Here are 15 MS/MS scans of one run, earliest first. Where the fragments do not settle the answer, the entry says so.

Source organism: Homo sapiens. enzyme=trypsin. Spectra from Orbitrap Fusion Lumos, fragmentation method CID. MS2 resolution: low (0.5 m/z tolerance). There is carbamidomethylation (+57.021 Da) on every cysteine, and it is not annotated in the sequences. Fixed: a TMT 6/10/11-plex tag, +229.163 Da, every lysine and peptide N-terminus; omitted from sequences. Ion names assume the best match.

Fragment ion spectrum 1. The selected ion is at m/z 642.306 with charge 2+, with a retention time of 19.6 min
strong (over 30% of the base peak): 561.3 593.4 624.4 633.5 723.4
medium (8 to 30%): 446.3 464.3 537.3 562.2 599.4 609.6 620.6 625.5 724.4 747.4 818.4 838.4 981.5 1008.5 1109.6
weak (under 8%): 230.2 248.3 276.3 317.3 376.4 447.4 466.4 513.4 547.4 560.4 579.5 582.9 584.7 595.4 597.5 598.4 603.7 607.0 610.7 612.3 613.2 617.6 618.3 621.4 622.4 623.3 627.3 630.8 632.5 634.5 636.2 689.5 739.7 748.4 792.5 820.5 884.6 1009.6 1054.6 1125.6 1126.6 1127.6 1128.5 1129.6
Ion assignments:
ion	m/z
b1	317.3
b2	446.3
b2 isotope	447.4
y3	466.4
y4	537.3
b3	561.3
b3 isotope	562.2
b4	618.3
precursor-18(2+)	633.5
y6	723.4
y6 isotope	724.4
b5	747.4
b5 isotope	748.4
b6	818.4
y7-18	820.5
y7	838.4
b7	981.5
b8	1109.6
Assignment: SEN(+0.98)GEAYQR
Match confidence: 99%
Next best: nothing close
Modified residues: deamidation on N3

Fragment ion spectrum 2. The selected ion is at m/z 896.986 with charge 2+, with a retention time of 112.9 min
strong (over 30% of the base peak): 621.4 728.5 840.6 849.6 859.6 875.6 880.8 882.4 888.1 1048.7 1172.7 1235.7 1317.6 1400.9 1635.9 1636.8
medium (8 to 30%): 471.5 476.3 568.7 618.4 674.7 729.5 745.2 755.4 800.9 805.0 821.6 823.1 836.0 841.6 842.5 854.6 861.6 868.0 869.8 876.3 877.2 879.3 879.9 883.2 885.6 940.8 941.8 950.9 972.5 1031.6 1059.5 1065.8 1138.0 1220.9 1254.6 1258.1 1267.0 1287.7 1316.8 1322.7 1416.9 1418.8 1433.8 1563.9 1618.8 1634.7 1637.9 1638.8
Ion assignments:
ion	m/z
b2	471.5
y4	476.3
b5	728.5
b5 isotope	729.5
b10	1316.8
Assignment: LQSGILVCTDVMAR with an M+1 precursor
Match confidence: 25%
Next best: nothing close

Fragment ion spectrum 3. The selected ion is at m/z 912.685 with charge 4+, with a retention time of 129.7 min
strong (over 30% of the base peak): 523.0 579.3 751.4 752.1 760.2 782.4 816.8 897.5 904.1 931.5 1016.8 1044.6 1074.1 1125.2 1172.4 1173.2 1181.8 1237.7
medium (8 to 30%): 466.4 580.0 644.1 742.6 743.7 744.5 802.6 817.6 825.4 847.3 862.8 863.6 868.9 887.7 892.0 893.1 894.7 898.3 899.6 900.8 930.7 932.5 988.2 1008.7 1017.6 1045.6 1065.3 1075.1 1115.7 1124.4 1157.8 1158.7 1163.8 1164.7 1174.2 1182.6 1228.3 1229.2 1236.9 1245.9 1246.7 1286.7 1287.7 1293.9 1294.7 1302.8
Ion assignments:
ion	m/z
y11(2+)	760.2
b6	802.6
y6	899.6
y6 isotope	900.8
y14(2+)	930.7
b7	931.5
b7 isotope	932.5
y15(2+)	988.2
y16(2+)	1016.8
b8	1044.6
b8 isotope	1045.6
y17(2+)	1074.1
b9	1157.8
b9 isotope	1158.7
y19(2+)	1181.8
b10	1286.7
b10 isotope	1287.7
y21(2+)	1302.8
Assignment: TAAEAEEILENTN(+0.98)GDDLIEDDEMEGISHK
Match confidence: 60%
Next best: nothing close

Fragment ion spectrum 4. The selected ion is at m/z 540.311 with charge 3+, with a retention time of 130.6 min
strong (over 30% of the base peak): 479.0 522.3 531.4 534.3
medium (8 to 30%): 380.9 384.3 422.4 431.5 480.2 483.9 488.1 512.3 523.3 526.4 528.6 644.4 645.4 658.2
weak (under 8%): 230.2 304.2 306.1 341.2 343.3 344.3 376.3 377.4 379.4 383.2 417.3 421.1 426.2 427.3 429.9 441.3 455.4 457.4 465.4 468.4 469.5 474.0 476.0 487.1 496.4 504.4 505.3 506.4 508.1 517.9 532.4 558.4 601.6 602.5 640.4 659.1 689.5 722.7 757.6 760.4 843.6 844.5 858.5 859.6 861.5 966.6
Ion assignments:
ion	m/z
y2	304.2
b1	343.3
y6(2+)	379.4
b5(2+)	380.9
y3	417.3
b6-18(2+)	422.4
y7(2+)	429.9
b6(2+)	431.5
y8(2+)	465.4
b7-18(2+)	479.0
b7(2+)	488.1
y4	531.4
y4 isotope	532.4
precursor-18(3+)	534.3
b3	558.4
y5	644.4
y5 isotope	645.4
b10(2+)	658.2
b4	689.5
y6	757.6
b5	760.4
y7	858.5
b6	861.5
Assignment: LSQMATILNLER with an M+1 precursor
Match confidence: 99%
Next best: nothing close
Modified residues: only the fixed ones

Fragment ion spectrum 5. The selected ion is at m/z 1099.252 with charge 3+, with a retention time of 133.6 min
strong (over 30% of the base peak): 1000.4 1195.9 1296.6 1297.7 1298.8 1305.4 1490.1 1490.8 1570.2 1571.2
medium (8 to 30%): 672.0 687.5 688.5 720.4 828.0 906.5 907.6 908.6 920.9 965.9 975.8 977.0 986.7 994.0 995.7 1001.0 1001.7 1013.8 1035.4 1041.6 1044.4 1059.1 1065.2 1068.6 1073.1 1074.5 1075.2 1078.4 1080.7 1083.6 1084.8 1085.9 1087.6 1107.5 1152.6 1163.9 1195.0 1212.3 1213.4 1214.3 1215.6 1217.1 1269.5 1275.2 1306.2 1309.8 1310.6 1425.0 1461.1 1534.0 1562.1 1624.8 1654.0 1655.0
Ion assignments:
ion	m/z
y5	720.4
b6	906.5
y14(2+)	920.9
b13(2+)	1000.4
y15(2+)	1013.8
y8	1041.6
b15-18(2+)	1075.2
y18(2+)	1195.0
b9	1269.5
y11	1296.6
y11 isotope	1297.7
b22(2+)	1425.0
y23(2+)	1490.1
y12	1654.0
Assignment: SPYTLDSLYWSVKPASSSFGSEAK with an M+1 precursor
Match confidence: 99%
Next best: nothing close
Modified residues: only the fixed ones

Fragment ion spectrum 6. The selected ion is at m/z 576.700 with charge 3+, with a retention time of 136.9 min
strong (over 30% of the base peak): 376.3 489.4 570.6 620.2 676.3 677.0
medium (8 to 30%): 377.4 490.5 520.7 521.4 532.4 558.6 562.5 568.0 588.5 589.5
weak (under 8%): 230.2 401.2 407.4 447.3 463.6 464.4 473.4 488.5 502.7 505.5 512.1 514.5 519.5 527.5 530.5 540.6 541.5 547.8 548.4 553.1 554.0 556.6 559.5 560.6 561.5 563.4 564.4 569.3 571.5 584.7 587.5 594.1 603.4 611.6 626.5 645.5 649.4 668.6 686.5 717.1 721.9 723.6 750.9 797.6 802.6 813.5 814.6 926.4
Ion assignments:
ion	m/z
y1	376.3
y1 isotope	377.4
y2	489.4
y2 isotope	490.5
y7(2+)	514.5
b8(2+)	520.7
y3	588.5
y3 isotope	589.5
b10(2+)	620.2
b11(2+)	676.3
b6	813.5
b7	926.4
Assignment: EVGNALLNVVLK with an M+1 precursor
Match confidence: 99%
Next best: nothing close
Modified residues: only the fixed ones

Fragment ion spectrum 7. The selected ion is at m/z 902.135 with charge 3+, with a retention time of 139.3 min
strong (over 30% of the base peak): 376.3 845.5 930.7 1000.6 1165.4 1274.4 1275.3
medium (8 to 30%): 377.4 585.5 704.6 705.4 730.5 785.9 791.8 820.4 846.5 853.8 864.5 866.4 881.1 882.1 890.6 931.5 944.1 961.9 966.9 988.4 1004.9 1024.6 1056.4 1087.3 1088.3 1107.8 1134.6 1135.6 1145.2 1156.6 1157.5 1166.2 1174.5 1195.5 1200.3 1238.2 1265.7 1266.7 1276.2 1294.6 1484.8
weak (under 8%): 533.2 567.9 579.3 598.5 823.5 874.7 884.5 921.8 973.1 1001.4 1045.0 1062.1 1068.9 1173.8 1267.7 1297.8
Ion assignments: nothing assigned
Assignment: none found

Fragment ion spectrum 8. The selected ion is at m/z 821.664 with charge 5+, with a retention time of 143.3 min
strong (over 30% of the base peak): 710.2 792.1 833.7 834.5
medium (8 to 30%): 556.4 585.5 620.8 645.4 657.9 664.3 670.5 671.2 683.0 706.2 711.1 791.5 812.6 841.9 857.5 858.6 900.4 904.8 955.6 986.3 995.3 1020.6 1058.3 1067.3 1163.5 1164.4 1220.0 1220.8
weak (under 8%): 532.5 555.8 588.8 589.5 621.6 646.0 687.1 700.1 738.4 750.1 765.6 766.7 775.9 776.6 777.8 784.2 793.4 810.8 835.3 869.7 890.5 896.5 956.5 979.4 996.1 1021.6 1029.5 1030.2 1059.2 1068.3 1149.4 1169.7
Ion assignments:
ion	m/z
y9(2+)	585.5
y10(2+)	620.8
b10(2+)	645.4
y11(2+)	670.5
y19(3+)	683.0
b11(2+)	710.2
b12(2+)	791.5
y15(2+)	833.7
y23(3+)	841.9
b14(2+)	904.8
b15(2+) or y18-18(2+)	986.3
y18(2+)	995.3
b17(2+) or y20-18(2+)	1058.3
y20(2+)	1067.3
b19(2+)	1163.5
y9	1169.7
b20(2+)	1220.0
Assignment: LLHINATALLEYPEYSGPLLPASAVAPGPSALDRK with an M+1 precursor
Match confidence: 90%
Next best: nothing close
Modified residues: only the fixed ones

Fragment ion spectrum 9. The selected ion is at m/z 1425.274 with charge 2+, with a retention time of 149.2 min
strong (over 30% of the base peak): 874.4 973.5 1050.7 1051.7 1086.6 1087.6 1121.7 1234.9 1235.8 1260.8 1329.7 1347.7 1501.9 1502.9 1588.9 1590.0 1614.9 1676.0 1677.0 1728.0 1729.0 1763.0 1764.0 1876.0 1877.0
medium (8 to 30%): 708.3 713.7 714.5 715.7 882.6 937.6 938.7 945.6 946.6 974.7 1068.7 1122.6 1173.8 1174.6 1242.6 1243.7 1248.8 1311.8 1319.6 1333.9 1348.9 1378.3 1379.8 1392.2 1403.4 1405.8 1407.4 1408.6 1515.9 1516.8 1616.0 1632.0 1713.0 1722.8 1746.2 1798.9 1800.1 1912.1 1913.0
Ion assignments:
ion	m/z
y6	708.3
b5	714.5
b6	874.4
y8	937.6
y8 isotope	938.7
a7	945.6
b7	973.5
b7 isotope	974.7
y9	1050.7
b8	1086.6
y10	1121.7
y10 isotope	1122.6
b9	1173.8
y11	1234.9
y11 isotope	1235.8
b10-18	1242.6
b10	1260.8
b11-18	1329.7
y12	1333.9
b11	1347.7
b11 isotope	1348.9
y14	1501.9
y14 isotope	1502.9
b13	1515.9
y15	1588.9
y15 isotope	1590.0
b14	1614.9
b14 isotope	1616.0
y16	1676.0
y16 isotope	1677.0
b15	1728.0
b15 isotope	1729.0
y17	1763.0
y17 isotope	1764.0
b16	1798.9
y18	1876.0
y18 isotope	1877.0
b17	1912.1
Assignment: GLGQECVLSSSPAVLALQTSLVFSR with an M+1 precursor
Match confidence: 99%
Next best: nothing close
Modified residues: only the fixed ones

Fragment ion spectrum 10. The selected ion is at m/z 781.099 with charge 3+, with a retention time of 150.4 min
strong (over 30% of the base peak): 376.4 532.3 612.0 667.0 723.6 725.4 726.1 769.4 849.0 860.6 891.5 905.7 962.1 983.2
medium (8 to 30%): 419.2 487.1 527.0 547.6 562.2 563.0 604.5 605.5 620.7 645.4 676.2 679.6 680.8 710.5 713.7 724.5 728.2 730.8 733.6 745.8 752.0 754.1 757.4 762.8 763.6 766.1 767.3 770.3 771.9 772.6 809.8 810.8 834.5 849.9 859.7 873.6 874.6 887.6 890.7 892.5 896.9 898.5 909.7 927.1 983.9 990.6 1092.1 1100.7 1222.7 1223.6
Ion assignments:
ion	m/z
y1	376.4
y3	604.5
y3 isotope	605.5
b10(2+)	612.0
b11-18(2+)	667.0
b11(2+)	676.2
y11(2+)	680.8
b12(2+)	725.4
y4	733.6
b13(2+)	754.1
y5	834.5
y6-18	873.6
y6-18 isotope	874.6
y6	891.5
y6 isotope	892.5
b17(2+)	983.2
y7	990.6
y8-18	1100.7
b10	1222.7
b10 isotope	1223.6
Assignment: TGVAFFEAAVQVGTEDLK with an M+1 precursor
Match confidence: 90%
Next best: nothing close
Modified residues: only the fixed ones

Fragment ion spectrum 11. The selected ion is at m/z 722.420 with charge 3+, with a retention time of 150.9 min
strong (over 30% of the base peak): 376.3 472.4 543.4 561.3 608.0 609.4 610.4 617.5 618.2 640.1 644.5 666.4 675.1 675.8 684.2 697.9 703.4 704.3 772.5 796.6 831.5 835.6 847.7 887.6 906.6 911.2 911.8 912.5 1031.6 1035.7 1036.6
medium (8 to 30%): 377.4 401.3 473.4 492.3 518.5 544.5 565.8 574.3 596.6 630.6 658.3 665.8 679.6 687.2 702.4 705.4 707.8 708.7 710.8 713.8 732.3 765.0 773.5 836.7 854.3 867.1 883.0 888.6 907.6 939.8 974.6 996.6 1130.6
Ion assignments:
ion	m/z
y3	401.3
y4	472.4
y9(2+)	518.5
b3	543.4
b3 isotope	544.5
b9(2+)	565.8
y11(2+)	596.6
y5	609.4
y5 isotope	610.4
b10(2+)	630.6
y12(2+)	640.1
b4	644.5
b11(2+)	665.8
y13(2+)	697.9
b5	772.5
b5 isotope	773.5
y7	835.6
y7 isotope	836.7
b14(2+)	847.7
b15(2+)	883.0
b6	887.6
b6 isotope	888.6
y8	906.6
y8 isotope	907.6
b16(2+)	939.8
b7	974.6
b8	1031.6
y9	1035.7
y9 isotope	1036.6
b9	1130.6
Assignment: TLVTQN(+0.98)SGVEALIHAILR
Match confidence: 90%
Next best: TLVTQ(+0.98)NSGVEALIHAILR - 5%
These differ only in where the modification sits.
Modified residues: deamidation on N6

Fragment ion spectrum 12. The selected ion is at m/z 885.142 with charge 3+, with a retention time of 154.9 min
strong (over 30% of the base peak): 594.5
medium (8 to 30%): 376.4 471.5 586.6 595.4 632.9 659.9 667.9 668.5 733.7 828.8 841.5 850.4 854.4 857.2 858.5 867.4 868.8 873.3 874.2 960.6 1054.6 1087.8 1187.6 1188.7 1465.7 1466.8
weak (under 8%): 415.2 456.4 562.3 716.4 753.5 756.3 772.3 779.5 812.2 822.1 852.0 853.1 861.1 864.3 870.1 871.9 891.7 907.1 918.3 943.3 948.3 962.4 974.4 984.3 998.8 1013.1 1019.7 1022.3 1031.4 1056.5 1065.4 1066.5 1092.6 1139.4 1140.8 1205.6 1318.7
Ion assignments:
ion	m/z
y1	376.4
b2	456.4
b6(2+)	471.5
b8(2+)	586.6
y8(2+)	594.5
b9(2+)	659.9
y9(2+)	667.9
b10(2+)	733.7
b7	1056.5
y8	1187.6
y8 isotope	1188.7
b9	1318.7
b10	1465.7
b10 isotope	1466.8
Assignment: ILPQFLDDFFPPQDIM(+15.99)NK with an M+1 precursor
Match confidence: 80%
Next best: nothing close

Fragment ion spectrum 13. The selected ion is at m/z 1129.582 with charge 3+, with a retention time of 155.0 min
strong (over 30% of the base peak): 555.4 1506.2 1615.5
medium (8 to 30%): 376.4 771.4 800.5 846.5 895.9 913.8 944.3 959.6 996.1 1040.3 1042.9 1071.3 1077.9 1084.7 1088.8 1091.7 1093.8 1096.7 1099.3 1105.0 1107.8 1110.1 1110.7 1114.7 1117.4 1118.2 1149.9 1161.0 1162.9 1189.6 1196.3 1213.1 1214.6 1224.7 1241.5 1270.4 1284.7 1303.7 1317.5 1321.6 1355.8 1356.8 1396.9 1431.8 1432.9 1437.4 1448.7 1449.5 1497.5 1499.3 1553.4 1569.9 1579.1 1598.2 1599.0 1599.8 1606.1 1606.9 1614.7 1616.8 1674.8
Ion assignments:
ion	m/z
y1	376.4
y9(2+)	800.5
b5	846.5
b6	959.6
y13(2+)	1042.9
y5	1110.7
b8	1189.6
y16(2+)	1214.6
b9-18	1284.7
y18(2+)	1321.6
b10	1431.8
b20(2+)	1448.7
b21-18(2+)	1497.5
y21(2+)	1499.3
b21(2+)	1506.2
b12	1674.8
Assignment: CVQQTIETIEENIGWMDKN(+0.98)FDK
Match confidence: 55%
Next best: CVQQTIETIEEN(+0.98)IGWMDKNFDK - 25%; CVQQTIETIEENIGWMDKNFDK with an M+1 precursor - 10%
Deamidation and a 13C precursor both add about 1 Da.

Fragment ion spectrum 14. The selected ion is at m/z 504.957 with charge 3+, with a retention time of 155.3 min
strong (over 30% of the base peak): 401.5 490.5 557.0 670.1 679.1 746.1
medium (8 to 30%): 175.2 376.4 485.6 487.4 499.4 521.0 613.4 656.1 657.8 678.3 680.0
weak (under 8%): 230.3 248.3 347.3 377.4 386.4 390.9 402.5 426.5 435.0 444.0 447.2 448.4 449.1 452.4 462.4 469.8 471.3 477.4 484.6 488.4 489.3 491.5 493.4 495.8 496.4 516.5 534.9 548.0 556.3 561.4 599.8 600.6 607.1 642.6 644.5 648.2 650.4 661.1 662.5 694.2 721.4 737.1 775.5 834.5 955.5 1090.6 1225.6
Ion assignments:
ion	m/z
y1	175.2
y3	401.5
y3 isotope	402.5
y7(2+)	426.5
b2	448.4
b7-18(2+)	490.5
y4	516.5
b8-18(2+)	548.0
b8(2+)	557.0
b3	561.4
y10(2+)	607.1
b9(2+)	613.4
b4-18	644.5
y5-17	650.4
b10-18(2+)	661.1
b4	662.5
b10(2+)	670.1
y6-17	721.4
b5	775.5
y7-17	834.5
b9	1225.6
Assignment: AFLTLAEDILR plus a sodium ion in place of a proton (+21.982 Da), site not determined
Match confidence: 40%
Next best: nothing close

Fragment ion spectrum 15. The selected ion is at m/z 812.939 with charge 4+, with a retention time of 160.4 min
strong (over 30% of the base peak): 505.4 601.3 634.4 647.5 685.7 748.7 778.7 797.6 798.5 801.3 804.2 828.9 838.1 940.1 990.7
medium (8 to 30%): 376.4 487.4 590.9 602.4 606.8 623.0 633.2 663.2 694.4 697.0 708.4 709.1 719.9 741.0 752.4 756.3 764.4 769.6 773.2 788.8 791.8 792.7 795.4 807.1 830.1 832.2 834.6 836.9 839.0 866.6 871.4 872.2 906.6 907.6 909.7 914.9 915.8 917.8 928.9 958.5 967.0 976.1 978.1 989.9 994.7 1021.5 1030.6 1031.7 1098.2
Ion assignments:
ion	m/z
y1	376.4
y2-18	487.4
y2	505.4
b4	601.3
b4 isotope	602.4
y3	634.4
y10(2+)	685.7
y11(2+)	778.7
b13(2+)	797.6
b14-18(2+)	838.1
y14(2+)	928.9
b15(2+)	940.1
y15(2+)	978.1
y7	1031.7
Assignment: GNTVPGYDFLVNSVWPQIVQGLEEK with an M+1 precursor
Match confidence: 85%
Next best: nothing close
Modified residues: only the fixed ones